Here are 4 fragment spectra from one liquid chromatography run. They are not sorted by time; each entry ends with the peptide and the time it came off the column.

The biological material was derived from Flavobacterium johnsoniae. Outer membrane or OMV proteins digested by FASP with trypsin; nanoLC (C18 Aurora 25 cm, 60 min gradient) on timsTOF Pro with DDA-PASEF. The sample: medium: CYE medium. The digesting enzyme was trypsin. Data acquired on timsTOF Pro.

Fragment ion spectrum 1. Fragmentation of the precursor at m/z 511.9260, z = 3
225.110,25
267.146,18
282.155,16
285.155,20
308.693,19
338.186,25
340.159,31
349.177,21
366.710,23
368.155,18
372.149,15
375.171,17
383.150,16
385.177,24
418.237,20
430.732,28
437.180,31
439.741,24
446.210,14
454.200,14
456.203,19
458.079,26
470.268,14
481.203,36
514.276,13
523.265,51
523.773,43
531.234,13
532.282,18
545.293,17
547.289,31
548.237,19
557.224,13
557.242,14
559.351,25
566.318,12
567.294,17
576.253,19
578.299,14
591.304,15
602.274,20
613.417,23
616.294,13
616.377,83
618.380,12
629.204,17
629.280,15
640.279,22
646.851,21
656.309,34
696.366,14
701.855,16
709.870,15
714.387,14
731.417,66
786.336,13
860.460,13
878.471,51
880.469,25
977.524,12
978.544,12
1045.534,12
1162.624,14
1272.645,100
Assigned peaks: int GQV = 285.155 | y6^2+ = 308.693 | b4 = 372.149 | y8-H2O^2+ = 430.732 | y8^2+ = 439.741 | b6 = 557.224 | y5 = 559.351 | y6 = 616.377 | b13-NH3^2+ = 629.280 | b7 = 656.309 | y14^2+ = 709.870 | y7-NH3 = 714.387 | y7 = 731.417 | b8-NH3 = 786.336 | y8-H2O = 860.460 | y8 = 878.471 | y9 = 977.524 | y11 = 1162.624 | y12-H2O = 1272.645
What it could be:
#1 N[Deamidated]GAQGQVFDGGNKIK	98%
Recorded at 27.7 min

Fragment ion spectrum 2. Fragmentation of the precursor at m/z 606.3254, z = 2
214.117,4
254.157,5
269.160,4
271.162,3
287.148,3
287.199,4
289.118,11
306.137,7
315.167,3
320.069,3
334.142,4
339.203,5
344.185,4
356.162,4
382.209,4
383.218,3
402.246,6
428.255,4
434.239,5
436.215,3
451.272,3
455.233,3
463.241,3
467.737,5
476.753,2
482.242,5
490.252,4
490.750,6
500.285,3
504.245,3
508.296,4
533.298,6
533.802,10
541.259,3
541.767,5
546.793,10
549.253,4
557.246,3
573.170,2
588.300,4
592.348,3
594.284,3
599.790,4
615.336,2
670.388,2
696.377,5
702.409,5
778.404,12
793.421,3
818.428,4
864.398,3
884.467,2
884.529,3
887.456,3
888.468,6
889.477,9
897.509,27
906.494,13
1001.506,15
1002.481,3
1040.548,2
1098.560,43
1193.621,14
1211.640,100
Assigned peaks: int ADK = 315.167 | int GPIA = 339.203 | b4 = 382.209 | y3 = 434.239 | y10-NH3^2+ = 541.259 | b10^2+ = 546.793 | b6 = 592.348 | b8 = 778.404 | y8 = 887.456 | b9-NH3 = 889.477 | b9 = 906.494 | y9 = 1001.506 | y10 = 1098.560 | p = 1211.640
What it could be:
#1 IPNGPIADKWT	99%
Recorded at 52.9 min

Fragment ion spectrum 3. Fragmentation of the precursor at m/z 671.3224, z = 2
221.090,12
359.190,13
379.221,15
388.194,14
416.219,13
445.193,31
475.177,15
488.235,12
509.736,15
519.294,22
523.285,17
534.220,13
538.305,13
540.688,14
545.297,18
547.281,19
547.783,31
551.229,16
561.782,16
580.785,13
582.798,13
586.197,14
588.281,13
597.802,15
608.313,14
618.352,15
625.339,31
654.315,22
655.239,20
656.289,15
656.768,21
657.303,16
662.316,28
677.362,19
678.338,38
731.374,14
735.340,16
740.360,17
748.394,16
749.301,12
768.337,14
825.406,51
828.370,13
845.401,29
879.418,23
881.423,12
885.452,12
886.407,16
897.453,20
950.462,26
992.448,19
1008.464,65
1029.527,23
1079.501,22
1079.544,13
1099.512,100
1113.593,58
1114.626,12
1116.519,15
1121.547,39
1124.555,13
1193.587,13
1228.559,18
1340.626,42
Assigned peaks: b4 = 445.193 | int NKYL = 519.294 | b11-NH3^2+ = 588.281 | y5-NH3 = 608.313 | y5 = 625.339 | p-H2O^2+ = 662.316 | b8-NH3 = 828.370 | b8 = 845.401 | y8 = 897.453 | b9 = 1008.464 | y10 = 1099.512 | b10 = 1121.547 | y11 = 1228.559
What it could be:
#1 LESDASNKYLAM	99%
Recorded at 47.3 min

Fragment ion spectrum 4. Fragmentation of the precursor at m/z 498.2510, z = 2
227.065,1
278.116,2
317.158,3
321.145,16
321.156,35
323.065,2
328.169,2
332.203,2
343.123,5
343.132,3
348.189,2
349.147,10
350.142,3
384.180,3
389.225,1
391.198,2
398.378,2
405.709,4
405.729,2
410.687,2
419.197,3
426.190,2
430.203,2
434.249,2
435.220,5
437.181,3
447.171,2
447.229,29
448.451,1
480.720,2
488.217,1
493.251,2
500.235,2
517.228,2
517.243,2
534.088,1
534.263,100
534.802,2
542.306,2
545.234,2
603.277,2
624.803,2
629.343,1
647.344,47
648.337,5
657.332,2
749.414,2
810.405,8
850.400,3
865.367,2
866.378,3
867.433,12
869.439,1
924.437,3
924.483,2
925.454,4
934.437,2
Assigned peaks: a4 = 321.156 | b4 = 349.147 | int GGYI = 391.198 | y7^2+ = 405.709 | y4-NH3 = 430.203 | y4 = 447.229 | y5-NH3 = 517.243 | y5 = 534.263 | y6-H2O = 629.343 | y6 = 647.344 | y7 = 810.405 | y8-NH3 = 850.400 | y8 = 867.433 | y9 = 924.437
What it could be:
#1 AGGYISNASR	99%
Recorded at 14.2 min